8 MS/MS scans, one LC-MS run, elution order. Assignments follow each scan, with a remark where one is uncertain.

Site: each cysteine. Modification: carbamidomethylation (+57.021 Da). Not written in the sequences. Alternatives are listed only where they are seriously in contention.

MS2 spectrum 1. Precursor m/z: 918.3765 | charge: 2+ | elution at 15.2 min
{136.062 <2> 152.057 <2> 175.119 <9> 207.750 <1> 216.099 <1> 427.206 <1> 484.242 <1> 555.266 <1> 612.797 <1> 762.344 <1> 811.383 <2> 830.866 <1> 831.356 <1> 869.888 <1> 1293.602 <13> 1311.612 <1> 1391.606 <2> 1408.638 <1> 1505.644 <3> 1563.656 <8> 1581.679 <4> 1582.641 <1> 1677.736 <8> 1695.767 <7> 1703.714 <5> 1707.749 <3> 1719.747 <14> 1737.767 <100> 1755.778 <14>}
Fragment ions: 175.119 y1, 427.206 y3, 555.266 y4, 811.383 y6, 484.242 y7^2, 612.797 y9^2, 216.099 b2, 1293.602 y10-H3PO4, 1408.638 y11-H3PO4, 1563.656 b13-H3PO4
Assignment: SQNDS[Phospho]QERQQQHDR
Estimated confidence: very likely
Could also be: none found
Error: +2.2 ppm; Explained intensity: 18%; Bond coverage: 7 of 13

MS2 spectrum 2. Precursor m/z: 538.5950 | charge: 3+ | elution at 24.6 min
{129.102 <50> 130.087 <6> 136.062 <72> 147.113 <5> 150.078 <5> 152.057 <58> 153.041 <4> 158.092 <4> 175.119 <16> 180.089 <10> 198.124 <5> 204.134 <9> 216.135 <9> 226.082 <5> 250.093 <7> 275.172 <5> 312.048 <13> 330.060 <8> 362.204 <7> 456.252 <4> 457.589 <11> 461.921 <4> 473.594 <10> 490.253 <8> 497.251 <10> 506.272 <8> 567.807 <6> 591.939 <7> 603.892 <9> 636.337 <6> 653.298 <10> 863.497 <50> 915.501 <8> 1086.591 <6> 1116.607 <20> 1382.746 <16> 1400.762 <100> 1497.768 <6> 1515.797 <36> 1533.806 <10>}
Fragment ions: 175.119 y1, 863.497 y7, 497.251 b4, 158.092 y1-NH3, 636.337 y5-NH3, 1116.607 y10-H3PO4, 1400.762 y12-H3PO4, 226.082 b2-H2O, 653.298 b6-H3PO4
Assignment: DQRPSS[Phospho]PIRHQGR
Estimated confidence: likely
Could also be: DQRPS[Phospho]SPIRHQGR, long shot
The peaks do not settle the modification site.

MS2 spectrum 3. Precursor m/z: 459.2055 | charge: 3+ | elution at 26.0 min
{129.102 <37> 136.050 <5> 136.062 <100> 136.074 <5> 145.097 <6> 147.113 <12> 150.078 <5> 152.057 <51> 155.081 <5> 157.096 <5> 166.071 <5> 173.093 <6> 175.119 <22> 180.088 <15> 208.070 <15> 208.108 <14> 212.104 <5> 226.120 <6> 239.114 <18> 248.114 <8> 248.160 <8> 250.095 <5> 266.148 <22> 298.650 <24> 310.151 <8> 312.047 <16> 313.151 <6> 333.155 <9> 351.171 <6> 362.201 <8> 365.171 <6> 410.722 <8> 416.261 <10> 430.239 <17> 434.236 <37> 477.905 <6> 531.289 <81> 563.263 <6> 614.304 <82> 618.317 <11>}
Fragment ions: 434.236 y4, 531.289 y5, 266.148 y5^2, 618.317 y6, 239.114 b2, 310.151 b3, 563.263 b6-H3PO4
Assignment: HTAPSS[Phospho]PSPGTRT
Estimated confidence: toss-up
Could also be: HTAPS[Phospho]SPSPGTRT, long shot
The peaks do not settle the modification site.

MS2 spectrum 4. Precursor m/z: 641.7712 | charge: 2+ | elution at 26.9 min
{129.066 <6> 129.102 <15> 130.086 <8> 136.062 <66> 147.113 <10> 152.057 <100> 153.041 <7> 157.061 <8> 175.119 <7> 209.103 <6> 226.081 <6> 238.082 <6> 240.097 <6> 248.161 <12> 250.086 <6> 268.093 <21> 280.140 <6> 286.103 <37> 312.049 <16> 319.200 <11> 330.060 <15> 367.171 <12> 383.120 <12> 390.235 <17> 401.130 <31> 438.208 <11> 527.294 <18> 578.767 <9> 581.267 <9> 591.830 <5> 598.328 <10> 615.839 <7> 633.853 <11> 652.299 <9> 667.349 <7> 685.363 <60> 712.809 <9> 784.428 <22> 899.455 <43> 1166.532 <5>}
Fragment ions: 147.113 y1, 248.161 y2, 319.200 y3, 390.235 y4, 527.294 y5, 598.328 y6, 685.363 y7, 784.428 y8, 899.455 y9, 129.102 y1-H2O, 130.086 y1-NH3, 667.349 y7-H2O, 157.061 b2-H3PO4, 286.103 b3-H3PO4, 401.130 b4-H3PO4, 209.103 internal-AH, 280.140 internal-AHA, 367.171 internal-SAHA
Assignment: S[Phospho]SEDVSAHAATK
Estimated confidence: toss-up
Could also be: SS[Phospho]EDVSAHAATK, long shot
The peaks do not settle the modification site.

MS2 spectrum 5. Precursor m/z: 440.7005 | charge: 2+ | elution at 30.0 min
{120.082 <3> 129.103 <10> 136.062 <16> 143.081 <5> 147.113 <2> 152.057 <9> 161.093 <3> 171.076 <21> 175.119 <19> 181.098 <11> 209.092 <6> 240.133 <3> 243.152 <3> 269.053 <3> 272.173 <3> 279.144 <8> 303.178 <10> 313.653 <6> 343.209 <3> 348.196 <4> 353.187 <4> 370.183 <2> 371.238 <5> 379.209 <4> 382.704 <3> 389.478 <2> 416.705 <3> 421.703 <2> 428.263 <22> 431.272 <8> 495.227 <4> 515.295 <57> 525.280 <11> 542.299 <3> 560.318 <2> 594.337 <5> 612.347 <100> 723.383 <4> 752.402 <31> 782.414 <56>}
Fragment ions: 175.119 y1, 371.238 y3, 428.263 y4, 515.295 y5, 612.347 y6, 269.053 b2, 594.337 y6-H2O, 348.196 y7-H3PO4^2, 171.076 b2-H3PO4
Assignment: ST[Phospho]PSGPVR
Estimated confidence: very likely
Could also be: S[Phospho]TPSGPVR, long shot
The peaks do not settle the modification site.
Error: +1.5 ppm; Explained intensity: 50%; Bond coverage: 5 of 7

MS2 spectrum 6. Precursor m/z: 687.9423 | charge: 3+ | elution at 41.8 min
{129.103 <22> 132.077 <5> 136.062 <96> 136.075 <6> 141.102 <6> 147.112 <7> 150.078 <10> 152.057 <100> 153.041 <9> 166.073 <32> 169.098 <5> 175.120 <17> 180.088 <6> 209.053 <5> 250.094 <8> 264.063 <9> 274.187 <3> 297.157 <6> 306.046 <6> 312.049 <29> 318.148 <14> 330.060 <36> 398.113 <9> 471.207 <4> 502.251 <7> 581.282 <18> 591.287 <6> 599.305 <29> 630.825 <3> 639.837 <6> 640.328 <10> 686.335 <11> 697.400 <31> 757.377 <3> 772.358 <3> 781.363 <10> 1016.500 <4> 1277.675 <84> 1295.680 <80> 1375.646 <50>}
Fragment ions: 147.112 y1, 502.251 y4, 599.305 y5, 686.335 y6, 757.377 y7, 129.103 y1-H2O
Assignment: KS[Phospho]SQDSDT[Phospho]PAQASPPEEK
Estimated confidence: long shot
Could also be: KSS[Phospho]QDSDT[Phospho]PAQASPPEEK, long shot; KSSQDS[Phospho]DT[Phospho]PAQASPPEEK, long shot
The peaks do not settle the modification site.

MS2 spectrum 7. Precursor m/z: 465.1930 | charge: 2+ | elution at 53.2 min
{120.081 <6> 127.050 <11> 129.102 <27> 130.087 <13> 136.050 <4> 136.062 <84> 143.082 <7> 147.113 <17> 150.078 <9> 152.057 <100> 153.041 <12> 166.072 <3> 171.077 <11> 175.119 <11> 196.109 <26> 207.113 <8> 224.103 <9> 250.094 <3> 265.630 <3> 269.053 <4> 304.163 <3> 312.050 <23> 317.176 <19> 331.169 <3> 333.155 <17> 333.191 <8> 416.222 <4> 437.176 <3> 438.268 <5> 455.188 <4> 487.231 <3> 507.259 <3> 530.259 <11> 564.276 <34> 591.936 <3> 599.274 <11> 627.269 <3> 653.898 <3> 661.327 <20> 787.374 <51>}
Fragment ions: 147.113 y1, 333.191 y2, 507.259 y4, 564.276 y5, 661.327 y6, 331.169 y6^2, 269.053 b2, 129.102 y1-H2O, 130.087 y1-NH3, 171.077 b2-H3PO4
Assignment: TS[Phospho]PGSSWK
Estimated confidence: likely
Could also be: T[Phospho]SPGSSWK, long shot
The peaks do not settle the modification site.

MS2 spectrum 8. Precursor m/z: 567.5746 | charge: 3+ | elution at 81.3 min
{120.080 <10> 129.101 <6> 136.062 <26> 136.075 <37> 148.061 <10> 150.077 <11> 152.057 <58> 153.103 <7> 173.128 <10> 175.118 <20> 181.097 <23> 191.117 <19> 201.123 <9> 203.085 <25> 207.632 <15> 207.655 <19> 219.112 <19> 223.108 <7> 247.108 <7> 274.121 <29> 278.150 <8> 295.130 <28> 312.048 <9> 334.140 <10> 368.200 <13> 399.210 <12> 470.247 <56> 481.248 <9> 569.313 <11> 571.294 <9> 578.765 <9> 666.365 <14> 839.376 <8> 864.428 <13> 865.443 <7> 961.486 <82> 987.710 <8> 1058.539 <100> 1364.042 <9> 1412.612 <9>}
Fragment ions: 175.118 y1, 399.210 y3, 470.247 y4, 569.313 y5, 666.365 y6, 578.765 y10^2, 201.123 b2, 368.200 y7-H3PO4^2, 864.428 y8-H3PO4, 961.486 y9-H3PO4, 481.248 y9-H3PO4^2, 1058.539 y10-H3PO4, 173.128 a2, 136.075 imm Y
Assignment: ISYT[Phospho]PPES[Phospho]PVASHR
Estimated confidence: likely
Could also be: IS[Phospho]YTPPES[Phospho]PVASHR, long shot; ISY[Phospho]TPPES[Phospho]PVASHR, long shot
The peaks do not settle the modification site.

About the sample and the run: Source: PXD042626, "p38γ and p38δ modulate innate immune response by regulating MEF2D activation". Species: Mus musculus. Peritoneal macrophage lysate (0.5 mg) reduced with TCEP, alkylated with chloroacetamide, trypsin digested; TiO2 phosphopeptide enrichment, HLB desalting; nano reversed-phase LC 240-min gradient, Q Exactive, top-12 data-dependent HCD; PEAKS search. Enzymatic digestion was performed using trypsin. Acquisition instrument: Q Exactive HF.